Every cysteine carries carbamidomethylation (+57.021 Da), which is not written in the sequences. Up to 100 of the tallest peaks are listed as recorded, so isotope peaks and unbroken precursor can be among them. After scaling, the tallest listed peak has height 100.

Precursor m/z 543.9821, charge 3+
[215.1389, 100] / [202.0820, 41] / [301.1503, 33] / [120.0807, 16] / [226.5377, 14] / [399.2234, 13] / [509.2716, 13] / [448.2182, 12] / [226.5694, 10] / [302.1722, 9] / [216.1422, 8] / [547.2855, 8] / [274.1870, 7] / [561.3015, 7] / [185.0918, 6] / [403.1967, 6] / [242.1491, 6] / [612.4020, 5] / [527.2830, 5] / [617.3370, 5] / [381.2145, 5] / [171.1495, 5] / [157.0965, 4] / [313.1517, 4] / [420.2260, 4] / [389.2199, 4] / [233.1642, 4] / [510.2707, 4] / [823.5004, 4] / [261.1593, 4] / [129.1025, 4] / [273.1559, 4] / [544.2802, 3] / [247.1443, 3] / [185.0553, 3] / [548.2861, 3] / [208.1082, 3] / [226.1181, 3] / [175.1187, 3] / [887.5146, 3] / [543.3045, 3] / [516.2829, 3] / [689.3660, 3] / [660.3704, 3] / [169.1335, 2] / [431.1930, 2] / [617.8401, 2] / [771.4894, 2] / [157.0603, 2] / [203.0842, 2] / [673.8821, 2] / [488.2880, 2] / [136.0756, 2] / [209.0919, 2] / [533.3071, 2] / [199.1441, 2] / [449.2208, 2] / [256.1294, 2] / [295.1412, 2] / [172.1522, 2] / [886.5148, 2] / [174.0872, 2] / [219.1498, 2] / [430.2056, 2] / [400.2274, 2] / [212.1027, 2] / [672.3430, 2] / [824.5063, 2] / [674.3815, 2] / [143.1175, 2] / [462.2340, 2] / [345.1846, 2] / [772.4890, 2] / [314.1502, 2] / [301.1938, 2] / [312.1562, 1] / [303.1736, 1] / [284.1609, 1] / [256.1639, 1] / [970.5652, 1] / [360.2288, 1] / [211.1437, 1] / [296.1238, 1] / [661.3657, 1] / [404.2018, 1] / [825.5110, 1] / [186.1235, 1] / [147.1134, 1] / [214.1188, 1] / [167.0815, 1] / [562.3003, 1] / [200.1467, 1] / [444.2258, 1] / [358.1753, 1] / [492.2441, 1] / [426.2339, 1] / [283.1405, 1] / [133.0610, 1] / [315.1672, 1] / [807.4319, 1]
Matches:
  KGTVLLPNFIGTDVR: highly likely, 90%
Formula: C74H124N20O21
Monoisotopic mass: 1628.9250 Da
Precursor mass error: -0.3 ppm
Matched intensity: 12%
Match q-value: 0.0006
Source protein: PASTA domain-containing protein (CBS1_07240, A0AAE5XC51)
Protein positions: 59-73
Organism: Fervidobacterium changbaicum
Precursor neutral mass: 1628.924 Da
Order taken from the database: K1-G2, T3-L6, P7-N8, G11-T12
Fragment ions: 120.08: imm. F, 175.12: y(1), 186.12: b(2), 274.19: y(2), 389.22: y(3), 547.29: y(5), 548.29: y(5) iso1, 612.40: b(6), 660.37: y(6), 807.43: y(7), 823.50: b(8), 824.51: b(8) iso1, 825.51: b(8) iso2, 970.57: b(9)

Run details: The specimen is from Fervidobacterium changbaicum. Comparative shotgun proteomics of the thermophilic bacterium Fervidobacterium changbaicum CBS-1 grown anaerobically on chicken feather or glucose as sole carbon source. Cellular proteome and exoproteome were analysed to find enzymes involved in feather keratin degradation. Experimental condition: strain: CBS-1; genome: CP026721. Enzyme: trypsin. Data were collected on Orbitrap Exploris 480.